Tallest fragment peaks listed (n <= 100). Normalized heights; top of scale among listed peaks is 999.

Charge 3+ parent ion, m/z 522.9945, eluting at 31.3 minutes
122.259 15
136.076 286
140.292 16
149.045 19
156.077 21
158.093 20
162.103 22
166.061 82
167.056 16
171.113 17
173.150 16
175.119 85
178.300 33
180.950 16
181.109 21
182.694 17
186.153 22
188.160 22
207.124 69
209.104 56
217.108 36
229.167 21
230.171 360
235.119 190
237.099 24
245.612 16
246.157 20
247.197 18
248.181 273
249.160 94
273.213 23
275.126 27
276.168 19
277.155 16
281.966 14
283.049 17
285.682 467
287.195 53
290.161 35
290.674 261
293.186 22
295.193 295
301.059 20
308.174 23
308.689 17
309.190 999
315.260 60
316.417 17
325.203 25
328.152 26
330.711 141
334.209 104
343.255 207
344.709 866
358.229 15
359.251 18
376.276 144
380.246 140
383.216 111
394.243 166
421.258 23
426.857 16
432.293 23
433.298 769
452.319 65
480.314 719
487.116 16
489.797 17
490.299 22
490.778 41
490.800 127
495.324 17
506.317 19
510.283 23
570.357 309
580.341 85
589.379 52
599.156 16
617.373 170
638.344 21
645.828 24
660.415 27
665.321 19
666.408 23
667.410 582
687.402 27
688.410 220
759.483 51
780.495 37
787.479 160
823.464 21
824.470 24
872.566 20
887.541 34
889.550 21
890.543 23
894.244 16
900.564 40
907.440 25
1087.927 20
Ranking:
* (tmt)-LHHAVIPHGK(tmt) | confident, 99%
Elemental formula: C67[13C]8H121N19[15N]2O15
Monoisotopic mass: 1565.9560 Da
Precursor mass error: +3.6 ppm
Matched intensity: 69%
Bonds covered: 9 of 9
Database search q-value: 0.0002
Protein match: NADH dehydrogenase [ubiquinone] 1 alpha subcomplex subunit 9, mitochondrial (Ndufa9, Q9DC69)
Taxon: Mus musculus
Termini: one end was not made by the enzyme
Peak identities: y1 (376.276); y2 (433.298); y3 (570.357); y3++ (285.682); y4 (667.410); y4++ (334.209); y5 (780.495); b1 (343.255); b2 (480.314); b3 (617.373); b3++ (309.190); b4 (688.410); b4++ (344.709); b5 (787.479); b5++ (394.243); b6 (900.564); y1-NH3 (359.251); a1 (315.260); a2 (452.319); a3 (589.379); a4 (660.415); a5 (759.483); a6 (872.566); internal AV (171.113); internal HA-CO (181.109); internal PH-CO (207.124); internal HA (209.104); internal PH (235.119); internal HH (275.126); internal HAV (308.174); internal HAVI (421.258); tag ion (230.171)

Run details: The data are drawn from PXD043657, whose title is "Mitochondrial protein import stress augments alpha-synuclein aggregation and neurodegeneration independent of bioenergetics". Derived from Mus musculus. Experimental condition: material: spinal cord, Triton X-100 insoluble fraction; extract: 0.5% Triton X-100 insoluble fraction. The digest was prepared with trypsin. The instrument was Orbitrap Fusion Lumos.